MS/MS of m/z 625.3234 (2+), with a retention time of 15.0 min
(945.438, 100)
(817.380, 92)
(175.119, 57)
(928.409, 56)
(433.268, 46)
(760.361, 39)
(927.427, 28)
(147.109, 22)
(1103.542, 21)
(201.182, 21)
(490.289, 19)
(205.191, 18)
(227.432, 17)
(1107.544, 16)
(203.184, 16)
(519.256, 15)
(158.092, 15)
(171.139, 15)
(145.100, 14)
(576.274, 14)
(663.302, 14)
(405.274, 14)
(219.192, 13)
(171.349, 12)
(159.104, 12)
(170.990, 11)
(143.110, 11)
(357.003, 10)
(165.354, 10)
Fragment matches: y1 (175.119) | y5 (519.256) | y6 (576.274) | y7 (663.302) | y8 (760.361) | y9 (817.380) | b1 (433.268) | b2 (490.289) | y1-17 (158.092) | a1 (405.274)
Best match: [iTRAQ8plex]-QGPSGASGER
Certainty: very strong, 99%
Mods: an iTRAQ 8-plex tag on the N-terminus
Calculated monoisotopic mass: 1248.6365 Da
Matched intensity: 44%
Bond coverage: 6 of 9
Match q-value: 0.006
Measured neutral mass: 1248.632 Da
Order not fixed by the main ion series: A6-E9

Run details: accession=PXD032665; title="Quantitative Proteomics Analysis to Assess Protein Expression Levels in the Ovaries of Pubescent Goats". The material is from Capra hircus. The sample: strain: Anhui white goat; material: ovary; itraq mix: prepubertal and pubertal ovaries. The proteins were cleaved with trypsin. Acquired on Q Exactive HF.